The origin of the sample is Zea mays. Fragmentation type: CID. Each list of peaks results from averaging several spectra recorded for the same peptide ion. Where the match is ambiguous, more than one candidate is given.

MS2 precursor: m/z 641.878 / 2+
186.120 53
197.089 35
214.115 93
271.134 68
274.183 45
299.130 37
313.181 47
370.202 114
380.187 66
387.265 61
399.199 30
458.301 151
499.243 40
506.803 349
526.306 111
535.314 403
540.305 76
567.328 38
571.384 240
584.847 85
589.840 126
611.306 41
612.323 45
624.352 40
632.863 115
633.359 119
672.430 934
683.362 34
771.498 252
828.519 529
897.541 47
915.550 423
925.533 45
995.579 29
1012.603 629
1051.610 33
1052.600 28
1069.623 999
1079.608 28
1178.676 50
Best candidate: NVGPSGVTIAIVR
ID confidence: secure, 99%
Alternative assignments: -
PTMs: none
Calculated mass: 1281.7405 Da
Matched intensity: 88%
Order not shown by the fragments: V12-R13
Fragment matches:
a2: 186.12
b2-NH3: 197.09
b2: 214.12
b3: 271.13
y2: 274.18
int(GPSG): 299.13
y3: 387.27
y4: 458.30
y10^2: 506.80
y11-H2O^2: 526.31
y11^2: 535.31
y5: 571.38
y12^2: 584.85
b7: 611.31
precursor-H2O^2: 632.86
precursor-NH3^2: 633.36
y6: 672.43
y7: 771.50
y8: 828.52
y9-H2O: 897.54
y9: 915.55
y10-NH3: 995.58
y10: 1012.60
y11-H2O: 1051.61
y11-NH3: 1052.60
y11: 1069.62